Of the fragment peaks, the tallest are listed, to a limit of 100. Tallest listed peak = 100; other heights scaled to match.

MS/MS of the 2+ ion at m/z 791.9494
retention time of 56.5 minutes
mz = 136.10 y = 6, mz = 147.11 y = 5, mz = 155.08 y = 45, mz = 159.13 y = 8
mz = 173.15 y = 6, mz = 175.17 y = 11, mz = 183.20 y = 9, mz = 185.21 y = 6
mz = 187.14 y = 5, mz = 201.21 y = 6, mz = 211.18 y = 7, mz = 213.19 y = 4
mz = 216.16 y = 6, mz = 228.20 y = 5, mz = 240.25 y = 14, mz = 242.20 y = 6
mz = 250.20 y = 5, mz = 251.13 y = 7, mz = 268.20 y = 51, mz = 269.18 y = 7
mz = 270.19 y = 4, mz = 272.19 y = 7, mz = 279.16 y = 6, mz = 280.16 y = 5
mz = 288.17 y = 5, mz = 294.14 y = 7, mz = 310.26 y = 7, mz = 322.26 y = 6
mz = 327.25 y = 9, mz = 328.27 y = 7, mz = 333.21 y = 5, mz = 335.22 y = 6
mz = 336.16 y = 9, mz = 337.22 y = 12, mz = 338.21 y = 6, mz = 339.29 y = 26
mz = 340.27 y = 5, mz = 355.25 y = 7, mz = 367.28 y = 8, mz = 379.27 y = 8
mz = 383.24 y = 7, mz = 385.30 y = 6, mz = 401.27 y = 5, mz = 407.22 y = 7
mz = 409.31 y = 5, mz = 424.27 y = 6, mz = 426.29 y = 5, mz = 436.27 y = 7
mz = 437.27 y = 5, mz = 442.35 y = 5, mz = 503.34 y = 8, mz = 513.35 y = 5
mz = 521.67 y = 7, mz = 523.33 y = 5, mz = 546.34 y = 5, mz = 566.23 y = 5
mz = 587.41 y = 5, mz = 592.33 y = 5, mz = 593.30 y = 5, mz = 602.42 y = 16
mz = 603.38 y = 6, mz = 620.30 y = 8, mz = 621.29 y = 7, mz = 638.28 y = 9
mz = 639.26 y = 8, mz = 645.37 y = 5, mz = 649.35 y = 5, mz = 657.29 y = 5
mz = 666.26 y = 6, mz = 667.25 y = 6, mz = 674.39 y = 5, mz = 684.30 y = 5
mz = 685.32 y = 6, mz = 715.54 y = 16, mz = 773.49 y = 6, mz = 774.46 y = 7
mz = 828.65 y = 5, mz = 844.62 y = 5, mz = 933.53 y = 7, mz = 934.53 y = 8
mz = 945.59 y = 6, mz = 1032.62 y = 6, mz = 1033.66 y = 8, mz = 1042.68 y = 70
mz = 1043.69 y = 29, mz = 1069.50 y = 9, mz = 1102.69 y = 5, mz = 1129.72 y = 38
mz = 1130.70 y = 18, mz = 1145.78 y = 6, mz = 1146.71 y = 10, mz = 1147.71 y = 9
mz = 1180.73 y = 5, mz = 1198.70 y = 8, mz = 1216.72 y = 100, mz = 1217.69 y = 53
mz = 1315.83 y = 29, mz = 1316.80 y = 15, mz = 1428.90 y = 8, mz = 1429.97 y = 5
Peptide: GPLVSSPTELSLNLR [secure, 99%]
Modifications: none
Formula: C69H119N19O23
Precursor mass error: +7.3 ppm
Bond coverage: 11 of 14
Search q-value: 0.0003
Peaks accounted for: 155.08 = b2, 175.17 = y1, 240.25 = a3, 250.20 = b3-H2O, 268.20 = b3, 288.17 = y2, 339.29 = a4, 367.28 = b4, 385.30 = y3-NH3, 426.29 = a5, 436.27 = b5-H2O, 513.35 = a6, 523.33 = b6-H2O, 602.42 = y5, 603.38 = y5 isotope, 620.30 = b7-H2O, 638.28 = b7, 715.54 = y6, 844.62 = y7, 945.59 = y8, 1042.68 = y9, 1043.69 = y9 isotope, 1129.72 = y10, 1130.70 = y10 isotope, 1198.70 = y11-H2O, 1216.72 = y11, 1217.69 = y11 isotope, 1315.83 = y12, 1316.80 = y12 isotope, 1428.90 = y13, 1429.97 = y13 isotope

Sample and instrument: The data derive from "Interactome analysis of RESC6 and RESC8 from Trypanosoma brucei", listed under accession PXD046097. Sample from Trypanosoma brucei. Sample conditions: strain: procyclic form 29-13; material: mitochondrial extract; extract: streptavidin pulldown of biotinylated proteins; genotype: RESC6-TurboID, RESC14 RNAi. Protein cleavage by trypsin. Fragmentation by HCD; spectra measured on Orbitrap Fusion Lumos. Fragments were measured at unit resolution, so match them within 0.5 m/z.